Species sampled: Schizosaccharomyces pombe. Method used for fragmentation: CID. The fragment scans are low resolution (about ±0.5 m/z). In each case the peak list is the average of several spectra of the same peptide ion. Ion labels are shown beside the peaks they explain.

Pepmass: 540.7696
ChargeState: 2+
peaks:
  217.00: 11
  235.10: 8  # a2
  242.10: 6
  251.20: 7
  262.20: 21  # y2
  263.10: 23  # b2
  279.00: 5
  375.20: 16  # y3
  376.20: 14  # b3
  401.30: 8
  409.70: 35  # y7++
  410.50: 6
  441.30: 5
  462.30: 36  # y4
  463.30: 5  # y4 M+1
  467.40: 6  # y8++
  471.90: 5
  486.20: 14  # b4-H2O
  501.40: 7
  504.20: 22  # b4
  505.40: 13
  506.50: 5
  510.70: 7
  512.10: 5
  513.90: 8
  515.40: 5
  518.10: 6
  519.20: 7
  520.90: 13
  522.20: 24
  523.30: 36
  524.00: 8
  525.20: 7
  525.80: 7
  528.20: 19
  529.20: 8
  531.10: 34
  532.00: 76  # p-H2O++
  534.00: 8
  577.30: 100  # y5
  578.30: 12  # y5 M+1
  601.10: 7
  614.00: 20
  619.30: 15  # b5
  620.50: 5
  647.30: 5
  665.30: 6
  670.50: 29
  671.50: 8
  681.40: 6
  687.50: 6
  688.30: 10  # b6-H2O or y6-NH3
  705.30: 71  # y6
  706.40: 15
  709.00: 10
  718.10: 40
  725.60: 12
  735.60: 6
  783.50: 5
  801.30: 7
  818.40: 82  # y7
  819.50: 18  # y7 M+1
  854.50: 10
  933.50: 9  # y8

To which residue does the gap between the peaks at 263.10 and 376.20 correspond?
With a residue mass of 113.08, leucine or isoleucine (L/I) matches the gap of 113.10.

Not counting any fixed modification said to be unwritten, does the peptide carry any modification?
None to report.

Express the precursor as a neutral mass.
1079.525 Da, the result of (m/z minus 1.00728) times 2.

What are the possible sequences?
FDLQDSLSR (99%)

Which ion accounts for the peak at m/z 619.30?
m/z 619.30 is assigned as b5, that is, the first 5 residues (FDLQD), charge 1+.

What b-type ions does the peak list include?
b2, b3, b4 and b5.